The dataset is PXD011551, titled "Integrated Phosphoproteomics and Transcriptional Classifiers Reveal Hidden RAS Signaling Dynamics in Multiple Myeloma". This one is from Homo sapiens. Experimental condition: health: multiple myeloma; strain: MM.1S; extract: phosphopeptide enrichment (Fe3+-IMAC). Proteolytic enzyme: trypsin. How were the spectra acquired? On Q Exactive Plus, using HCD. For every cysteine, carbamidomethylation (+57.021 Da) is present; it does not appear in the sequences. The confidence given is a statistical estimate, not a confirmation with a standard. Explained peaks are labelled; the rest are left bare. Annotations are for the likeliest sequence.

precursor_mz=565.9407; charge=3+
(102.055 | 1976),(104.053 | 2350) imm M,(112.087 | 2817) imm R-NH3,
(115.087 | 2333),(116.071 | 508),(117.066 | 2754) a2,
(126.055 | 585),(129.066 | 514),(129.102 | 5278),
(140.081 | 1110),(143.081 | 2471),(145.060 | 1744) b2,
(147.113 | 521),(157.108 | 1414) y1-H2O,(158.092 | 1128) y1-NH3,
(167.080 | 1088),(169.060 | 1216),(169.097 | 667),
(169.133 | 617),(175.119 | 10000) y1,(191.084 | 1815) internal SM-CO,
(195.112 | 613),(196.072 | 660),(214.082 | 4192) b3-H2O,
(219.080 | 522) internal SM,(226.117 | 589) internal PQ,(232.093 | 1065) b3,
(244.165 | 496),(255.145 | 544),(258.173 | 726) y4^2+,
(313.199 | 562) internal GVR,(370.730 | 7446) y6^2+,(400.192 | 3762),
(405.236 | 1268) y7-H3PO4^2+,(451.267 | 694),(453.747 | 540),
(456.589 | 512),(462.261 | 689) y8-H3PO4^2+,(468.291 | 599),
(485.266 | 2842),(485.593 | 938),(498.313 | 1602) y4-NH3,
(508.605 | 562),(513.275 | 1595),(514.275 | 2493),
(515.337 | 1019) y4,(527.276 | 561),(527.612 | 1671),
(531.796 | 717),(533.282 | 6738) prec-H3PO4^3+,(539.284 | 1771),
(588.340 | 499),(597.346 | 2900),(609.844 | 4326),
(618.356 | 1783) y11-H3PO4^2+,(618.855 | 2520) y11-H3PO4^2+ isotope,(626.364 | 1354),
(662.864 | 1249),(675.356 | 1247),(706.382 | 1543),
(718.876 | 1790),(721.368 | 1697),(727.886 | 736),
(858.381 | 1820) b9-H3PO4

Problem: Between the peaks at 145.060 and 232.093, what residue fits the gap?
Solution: Gap 87.033: serine (S), residue mass 87.032.

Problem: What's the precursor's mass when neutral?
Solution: 1694.800 Da, where the mass equals 3 times (m/z − 1.00728).

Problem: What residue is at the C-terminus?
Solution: The residue is arginine (R).

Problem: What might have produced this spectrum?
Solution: GSSMGVRNS[Phospho]PQALRR
Reliability: 99%

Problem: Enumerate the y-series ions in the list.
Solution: y1, y4 and y6.